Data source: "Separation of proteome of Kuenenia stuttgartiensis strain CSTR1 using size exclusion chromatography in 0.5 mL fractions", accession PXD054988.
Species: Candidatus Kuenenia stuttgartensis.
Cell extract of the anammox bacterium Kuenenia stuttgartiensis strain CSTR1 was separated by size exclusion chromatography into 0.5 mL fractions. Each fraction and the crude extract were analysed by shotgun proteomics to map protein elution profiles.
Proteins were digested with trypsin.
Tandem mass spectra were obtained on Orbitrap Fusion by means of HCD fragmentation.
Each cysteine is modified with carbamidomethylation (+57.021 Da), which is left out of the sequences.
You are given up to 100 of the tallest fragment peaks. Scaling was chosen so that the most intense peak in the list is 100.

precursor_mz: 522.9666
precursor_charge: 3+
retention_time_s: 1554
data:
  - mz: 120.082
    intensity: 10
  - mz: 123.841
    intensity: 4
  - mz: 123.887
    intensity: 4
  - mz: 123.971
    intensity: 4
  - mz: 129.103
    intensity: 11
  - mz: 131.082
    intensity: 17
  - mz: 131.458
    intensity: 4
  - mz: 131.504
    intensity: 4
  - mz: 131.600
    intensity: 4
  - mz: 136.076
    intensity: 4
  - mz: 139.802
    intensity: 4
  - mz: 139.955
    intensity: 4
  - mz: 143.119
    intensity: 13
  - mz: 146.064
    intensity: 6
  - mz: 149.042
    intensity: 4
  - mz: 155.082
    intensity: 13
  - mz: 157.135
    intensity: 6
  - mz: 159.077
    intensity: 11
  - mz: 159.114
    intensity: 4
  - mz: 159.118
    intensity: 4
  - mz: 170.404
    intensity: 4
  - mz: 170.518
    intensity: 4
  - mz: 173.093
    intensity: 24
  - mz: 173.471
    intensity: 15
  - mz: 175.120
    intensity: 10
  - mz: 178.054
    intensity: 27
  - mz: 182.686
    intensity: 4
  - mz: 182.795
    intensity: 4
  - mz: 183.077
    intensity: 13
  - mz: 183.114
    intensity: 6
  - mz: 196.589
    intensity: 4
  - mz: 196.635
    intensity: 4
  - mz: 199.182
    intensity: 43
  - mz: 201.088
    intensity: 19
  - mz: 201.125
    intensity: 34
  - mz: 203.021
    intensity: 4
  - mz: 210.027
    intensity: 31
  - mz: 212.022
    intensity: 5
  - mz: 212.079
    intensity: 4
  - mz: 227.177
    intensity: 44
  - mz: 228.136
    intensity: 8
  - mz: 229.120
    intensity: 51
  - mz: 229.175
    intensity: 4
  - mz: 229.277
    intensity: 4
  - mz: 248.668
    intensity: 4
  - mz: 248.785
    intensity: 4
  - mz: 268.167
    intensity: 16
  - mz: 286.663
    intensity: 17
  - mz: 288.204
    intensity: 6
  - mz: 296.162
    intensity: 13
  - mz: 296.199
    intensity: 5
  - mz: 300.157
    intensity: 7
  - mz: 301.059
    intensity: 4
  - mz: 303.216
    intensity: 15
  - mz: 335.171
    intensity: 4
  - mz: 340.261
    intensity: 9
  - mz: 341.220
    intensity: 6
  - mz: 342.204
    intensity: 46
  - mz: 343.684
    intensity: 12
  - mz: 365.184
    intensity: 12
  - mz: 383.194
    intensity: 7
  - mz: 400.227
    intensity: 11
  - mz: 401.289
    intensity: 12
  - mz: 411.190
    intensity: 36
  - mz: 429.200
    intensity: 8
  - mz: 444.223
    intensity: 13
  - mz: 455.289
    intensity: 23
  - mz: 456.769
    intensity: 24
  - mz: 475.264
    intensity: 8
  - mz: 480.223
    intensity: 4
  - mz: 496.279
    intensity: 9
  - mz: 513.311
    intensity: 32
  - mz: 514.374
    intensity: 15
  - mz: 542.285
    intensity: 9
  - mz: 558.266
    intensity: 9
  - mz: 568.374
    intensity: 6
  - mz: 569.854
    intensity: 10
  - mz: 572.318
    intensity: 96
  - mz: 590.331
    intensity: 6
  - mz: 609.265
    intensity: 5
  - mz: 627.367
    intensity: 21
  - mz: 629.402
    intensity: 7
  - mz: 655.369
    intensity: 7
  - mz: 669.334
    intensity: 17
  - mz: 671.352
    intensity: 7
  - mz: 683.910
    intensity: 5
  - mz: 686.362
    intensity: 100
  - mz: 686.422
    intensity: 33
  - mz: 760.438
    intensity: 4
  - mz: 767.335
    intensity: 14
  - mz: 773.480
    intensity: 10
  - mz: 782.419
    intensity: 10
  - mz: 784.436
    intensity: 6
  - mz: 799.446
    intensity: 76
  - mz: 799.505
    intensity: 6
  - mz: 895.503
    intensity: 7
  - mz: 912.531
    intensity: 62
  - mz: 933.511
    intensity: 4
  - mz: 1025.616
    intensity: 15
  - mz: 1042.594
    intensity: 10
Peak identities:
129.103	y1-H2O
155.082	int PG
173.093	a2
183.077	b2-H2O
199.182	int II-CO
201.088	b2
201.125	int ID-CO
227.177	int II
228.136	int IN
229.120	int ID
286.663	y5²⁺
296.162	b3-H2O
300.157	int AID
303.216	y2
335.171	y6-NH3²⁺
340.261	int IIL
341.220	int LIN
342.204	int IDI
343.684	y6²⁺
400.227	y7²⁺
411.190	b4-H2O
429.200	b4
455.289	int IDII
456.769	y8²⁺
475.264	y4
513.311	y9²⁺
542.285	b5
569.854	y10²⁺
572.318	y5
627.367	y11²⁺
655.369	b6
669.334	y6-NH3
683.910	y12²⁺
686.362	y6
782.419	y7-NH3
799.446	y7
895.503	y8-NH3
912.531	y8
1025.616	y9
Best match: EAIDIILINPGDRK (very strong)
PTMs: none
Mass error: +0.2 ppm
Intensity explained: 67%
Backbone bonds with an ion: 10 of 13
Precursor neutral mass: 1565.878 Da
Order not shown by the fragments: E1-A2, G11-D12, R13-K14